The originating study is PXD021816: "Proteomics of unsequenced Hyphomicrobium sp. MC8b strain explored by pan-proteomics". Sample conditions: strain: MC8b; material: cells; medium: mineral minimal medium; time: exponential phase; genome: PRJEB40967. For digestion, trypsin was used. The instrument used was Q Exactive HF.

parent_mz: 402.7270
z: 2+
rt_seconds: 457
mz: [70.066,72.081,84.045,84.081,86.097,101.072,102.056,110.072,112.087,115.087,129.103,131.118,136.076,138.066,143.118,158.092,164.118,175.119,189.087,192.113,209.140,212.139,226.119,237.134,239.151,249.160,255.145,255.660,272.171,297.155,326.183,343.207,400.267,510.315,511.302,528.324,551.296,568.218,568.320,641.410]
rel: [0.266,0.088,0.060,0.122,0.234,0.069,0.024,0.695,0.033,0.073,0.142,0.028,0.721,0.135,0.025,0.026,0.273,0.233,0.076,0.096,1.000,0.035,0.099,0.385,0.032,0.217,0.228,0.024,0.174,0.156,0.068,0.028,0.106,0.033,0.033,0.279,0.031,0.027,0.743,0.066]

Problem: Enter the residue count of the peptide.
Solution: 7 residues.

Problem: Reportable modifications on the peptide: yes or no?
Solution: No.

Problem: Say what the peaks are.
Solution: 175.12 (y1), 272.17 (y2), 343.21 (y3), 568.32 (y5), 237.13 (b2), 158.09 (y1-NH3), 255.15 (y2-NH3), 326.18 (y3-NH3), 551.30 (y5-NH3), 209.14 (a2), 226.12 (int(PQ)), 297.16 (int(PQA)), 70.07 (immonium P), 72.08 (immonium V), 84.05 (immonium Q-NH3), 101.07 (immonium Q), 110.07 (immonium H), 112.09 (immonium R-NH3)

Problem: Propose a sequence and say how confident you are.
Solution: HVPQAPR
Estimated confidence: 0.95

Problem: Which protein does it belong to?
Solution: Gamma-glutamylmethylamide synthetase (SAMN04488557_3090, A0A1I7NRI7, Hyphomicrobium facile), residues 95 to 101.